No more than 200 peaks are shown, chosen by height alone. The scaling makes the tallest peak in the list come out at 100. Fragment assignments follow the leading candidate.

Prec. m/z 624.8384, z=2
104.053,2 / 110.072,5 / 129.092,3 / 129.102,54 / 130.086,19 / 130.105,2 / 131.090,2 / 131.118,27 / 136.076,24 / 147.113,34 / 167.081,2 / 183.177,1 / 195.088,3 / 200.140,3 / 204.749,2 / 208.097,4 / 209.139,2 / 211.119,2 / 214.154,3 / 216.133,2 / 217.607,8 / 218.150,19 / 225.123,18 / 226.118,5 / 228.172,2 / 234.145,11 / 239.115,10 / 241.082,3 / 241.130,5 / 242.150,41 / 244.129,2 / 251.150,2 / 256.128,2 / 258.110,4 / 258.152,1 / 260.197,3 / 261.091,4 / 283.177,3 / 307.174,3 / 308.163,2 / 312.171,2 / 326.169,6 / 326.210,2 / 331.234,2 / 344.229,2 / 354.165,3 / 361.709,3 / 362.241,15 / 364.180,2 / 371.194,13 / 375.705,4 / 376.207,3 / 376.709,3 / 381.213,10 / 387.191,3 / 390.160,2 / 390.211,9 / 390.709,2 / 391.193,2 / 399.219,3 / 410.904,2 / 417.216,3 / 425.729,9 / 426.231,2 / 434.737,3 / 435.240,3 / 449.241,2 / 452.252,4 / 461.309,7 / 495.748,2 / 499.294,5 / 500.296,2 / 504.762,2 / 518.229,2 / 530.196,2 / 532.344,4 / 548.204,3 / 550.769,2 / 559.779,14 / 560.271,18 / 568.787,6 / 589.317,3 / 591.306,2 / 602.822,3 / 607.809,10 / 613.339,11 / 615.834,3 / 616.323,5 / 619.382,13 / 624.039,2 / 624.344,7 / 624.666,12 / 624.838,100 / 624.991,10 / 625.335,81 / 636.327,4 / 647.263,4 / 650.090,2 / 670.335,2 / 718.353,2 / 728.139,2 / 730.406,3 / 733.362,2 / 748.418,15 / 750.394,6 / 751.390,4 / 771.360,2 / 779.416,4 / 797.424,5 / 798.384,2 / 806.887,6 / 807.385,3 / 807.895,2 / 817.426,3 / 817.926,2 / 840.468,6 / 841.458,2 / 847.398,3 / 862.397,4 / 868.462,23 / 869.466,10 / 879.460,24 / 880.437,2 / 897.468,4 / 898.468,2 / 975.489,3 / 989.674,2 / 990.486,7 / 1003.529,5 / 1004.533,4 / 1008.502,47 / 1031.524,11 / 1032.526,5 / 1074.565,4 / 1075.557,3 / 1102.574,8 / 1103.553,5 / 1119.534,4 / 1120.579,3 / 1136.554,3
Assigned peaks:
147.113	y1
218.150	y2
381.213	y3
452.252	y4
636.327	y6
258.152	b2
499.294	b4
613.339	b5
307.174	b5²⁺
797.424	b7
399.219	b7²⁺
868.462	b8
434.737	b8²⁺
1031.524	b9
1102.574	b10
129.102	y1-H2O
130.086	y1-NH3
200.140	y2-H2O
364.180	y3-NH3
733.362	y7-NH3
241.130	b2-NH3
779.416	b7-H2O
390.211	b7-H2O²⁺
425.729	b8-H2O²⁺
840.468	a8
1003.529	a9
1074.565	a10
615.834	prec-H2O²⁺
616.323	prec-NH3²⁺
624.838	prec²⁺
256.128	internal PSA
136.076	imm(Y)
130.105	y1-H2O iso1
131.090	y1-NH3 iso1
390.709	b7-H2O²⁺ iso1
426.231	b8-H2O²⁺ iso1
435.240	b8²⁺ iso1
500.296	b4 iso1
625.335	prec²⁺ iso1
869.466	b8 iso1
1004.533	a9 iso1
1032.526	b9 iso1
Best candidate: TRIQNPSAYAK
Confidence: almost certain, 99%
PTMs: none
Explained intensity: 48%
Bond coverage: 7 of 10
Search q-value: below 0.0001
Protein match: La-related protein 4B (Larp4b, Q6A0A2)
Protein positions: 464-474
Precursor neutral mass: 1247.662 Da
Another precursor seems to contribute: THQRQVFKEEEEAIK (3+, m/z 624.66): b2 239.115, y2 260.197, y3 331.234, y5 589.317, b6 750.394, y7 847.398, b7 897.468

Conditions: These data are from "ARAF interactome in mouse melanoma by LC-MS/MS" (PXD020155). The analysed material came from Mus musculus. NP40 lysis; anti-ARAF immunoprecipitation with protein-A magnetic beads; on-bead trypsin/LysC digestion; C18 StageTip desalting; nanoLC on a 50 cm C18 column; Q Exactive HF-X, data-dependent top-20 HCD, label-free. Recorded for this sample: strain: NRAS-mutated mouse melanoma cells; material: cultured melanoma cells; medium: HAM F-12 with 10% fetal bovine serum; extract: anti-ARAF immunoprecipitation, on-bead tryptic digest. The proteins had been digested by trypsin. Spectra from Q Exactive HF-X, fragmentation method HCD.